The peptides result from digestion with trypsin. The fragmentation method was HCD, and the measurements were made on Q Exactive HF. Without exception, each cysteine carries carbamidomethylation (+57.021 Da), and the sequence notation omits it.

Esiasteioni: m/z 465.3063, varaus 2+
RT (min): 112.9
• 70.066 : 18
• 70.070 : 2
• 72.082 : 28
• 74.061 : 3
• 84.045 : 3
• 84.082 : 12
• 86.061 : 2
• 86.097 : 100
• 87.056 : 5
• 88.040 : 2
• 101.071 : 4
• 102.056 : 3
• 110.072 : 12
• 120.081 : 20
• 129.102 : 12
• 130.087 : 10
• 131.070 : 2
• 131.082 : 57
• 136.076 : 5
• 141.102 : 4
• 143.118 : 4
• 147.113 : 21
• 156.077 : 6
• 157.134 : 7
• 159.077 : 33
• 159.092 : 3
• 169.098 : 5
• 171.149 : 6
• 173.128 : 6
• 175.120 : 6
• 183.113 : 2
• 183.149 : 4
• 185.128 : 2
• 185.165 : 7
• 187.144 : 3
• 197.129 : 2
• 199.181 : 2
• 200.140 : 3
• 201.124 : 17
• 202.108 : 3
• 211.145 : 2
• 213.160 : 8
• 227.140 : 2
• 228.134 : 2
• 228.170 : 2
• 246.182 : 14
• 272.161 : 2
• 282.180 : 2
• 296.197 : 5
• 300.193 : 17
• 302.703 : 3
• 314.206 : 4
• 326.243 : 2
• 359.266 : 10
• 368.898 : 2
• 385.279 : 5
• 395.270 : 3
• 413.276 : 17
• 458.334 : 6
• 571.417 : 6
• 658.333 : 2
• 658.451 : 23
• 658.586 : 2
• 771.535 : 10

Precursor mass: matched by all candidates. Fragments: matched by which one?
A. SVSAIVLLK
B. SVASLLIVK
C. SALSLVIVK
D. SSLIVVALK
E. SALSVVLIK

Select C (SALSLVIVK). Matching b and y ions: 1 for A, 3 for B, 9 for C, 1 for D and 6 for E.

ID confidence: near certain, 99%
Annotated peaks: 147.11 -> y1, 246.18 -> y2, 359.27 -> y3, 458.33 -> y4, 571.42 -> y5, 658.45 -> y6, 771.54 -> y7, 159.08 -> b2, 272.16 -> b3, 129.10 -> y1-H2O, 130.09 -> y1-NH3, 228.17 -> y2-H2O, 413.28 -> y8-NH3^2, 131.08 -> a2, 157.13 -> internal AL-CO, 173.13 -> internal LS-CO, 183.11 -> internal LS-H2O, 185.13 -> internal AL, 185.17 -> internal LV-CO, 201.12 -> internal LS, 213.16 -> internal LV, 282.18 -> internal SLV-H2O, 296.20 -> internal LSL-H2O, 300.19 -> internal SLV, 314.21 -> internal LSL, 326.24 -> internal LVI, 72.08 -> imm V, 84.08 -> imm K-NH3, 86.10 -> imm L/I